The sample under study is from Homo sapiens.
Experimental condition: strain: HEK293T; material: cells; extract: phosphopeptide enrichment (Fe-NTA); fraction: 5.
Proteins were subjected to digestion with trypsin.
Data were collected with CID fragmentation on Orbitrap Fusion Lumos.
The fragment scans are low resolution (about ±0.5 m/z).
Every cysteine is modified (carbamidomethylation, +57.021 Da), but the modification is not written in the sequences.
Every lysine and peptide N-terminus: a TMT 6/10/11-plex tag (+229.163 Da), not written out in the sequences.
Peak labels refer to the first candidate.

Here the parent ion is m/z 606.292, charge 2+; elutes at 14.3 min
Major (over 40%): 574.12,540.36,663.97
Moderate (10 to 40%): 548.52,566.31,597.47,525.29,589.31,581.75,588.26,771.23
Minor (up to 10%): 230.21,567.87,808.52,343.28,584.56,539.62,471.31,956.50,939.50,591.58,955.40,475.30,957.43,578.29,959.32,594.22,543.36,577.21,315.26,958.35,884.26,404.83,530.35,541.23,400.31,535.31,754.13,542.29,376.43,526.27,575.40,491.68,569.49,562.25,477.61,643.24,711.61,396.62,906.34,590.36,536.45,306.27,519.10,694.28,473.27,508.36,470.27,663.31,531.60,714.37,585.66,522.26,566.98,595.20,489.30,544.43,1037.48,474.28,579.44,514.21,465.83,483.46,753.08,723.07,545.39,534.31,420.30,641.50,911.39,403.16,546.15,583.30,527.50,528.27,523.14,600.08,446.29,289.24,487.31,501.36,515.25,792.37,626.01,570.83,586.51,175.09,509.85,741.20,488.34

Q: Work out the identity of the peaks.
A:
mz,ion
306.27,y2 +MR
574.12,y5 +PGN
343.28,b1 +L
471.31,b2 +Q
906.34,b6
643.24,y6-H3PO4
771.23,y7-H3PO4
540.36,b3-H3PO4
694.28,b5-H3PO4
808.52,b6-H3PO4
939.50,b7-H3PO4
315.26,a1
597.47,p-H2O(2+)
541.23,b3-H3PO4 M+1

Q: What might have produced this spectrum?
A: LQS[Phospho]PGNMR
Confidence: firm
Next best: n/a